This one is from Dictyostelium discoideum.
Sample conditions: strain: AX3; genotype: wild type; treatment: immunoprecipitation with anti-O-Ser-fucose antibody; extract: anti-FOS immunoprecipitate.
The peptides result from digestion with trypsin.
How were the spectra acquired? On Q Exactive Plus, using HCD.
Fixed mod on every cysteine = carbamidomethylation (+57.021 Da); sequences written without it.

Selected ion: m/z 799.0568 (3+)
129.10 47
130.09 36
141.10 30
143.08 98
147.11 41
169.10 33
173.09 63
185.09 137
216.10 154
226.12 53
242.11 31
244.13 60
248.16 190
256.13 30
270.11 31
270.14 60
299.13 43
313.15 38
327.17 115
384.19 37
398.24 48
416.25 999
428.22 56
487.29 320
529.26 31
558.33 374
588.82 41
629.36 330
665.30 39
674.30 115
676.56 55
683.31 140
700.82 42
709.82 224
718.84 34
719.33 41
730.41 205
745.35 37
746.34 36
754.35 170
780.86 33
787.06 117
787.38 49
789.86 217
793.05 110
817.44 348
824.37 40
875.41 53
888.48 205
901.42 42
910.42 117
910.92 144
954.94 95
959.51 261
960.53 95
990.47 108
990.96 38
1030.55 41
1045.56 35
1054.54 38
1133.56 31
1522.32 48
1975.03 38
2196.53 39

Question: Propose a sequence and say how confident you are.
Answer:
#1 AATTTTNTDATTNTAAASTAAAPATK 99%

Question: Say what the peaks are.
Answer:
- 416.25: y4
- 558.33: y6
- 817.44: y9
- 629.36: y7
- 487.29: y5
- 959.51: y11
- 730.41: y8
- 888.48: y10
- 248.16: y2
- 216.10: int TN
- 327.17: b4-H2O
- 793.05: parent-H2O+++
- 143.08: b2
- 173.09: int AT
- 244.13: b3
- 270.14: int PAT
- 428.22: b5-H2O
- 226.12: b3-H2O
- 398.24: y4-H2O
- 129.10: y1-H2O
- 147.11: y1
- 1030.55: y12
- 130.09: y1-NH3
- 169.10: int AP
- 529.26: b6-H2O
- 141.10: int AP-CO

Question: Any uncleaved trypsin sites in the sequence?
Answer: The peptide contains none.

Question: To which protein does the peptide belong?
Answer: RNA-binding region RNP-1 domain-containing protein (DDB_G0284167, Q54Q30), residues 153 to 178.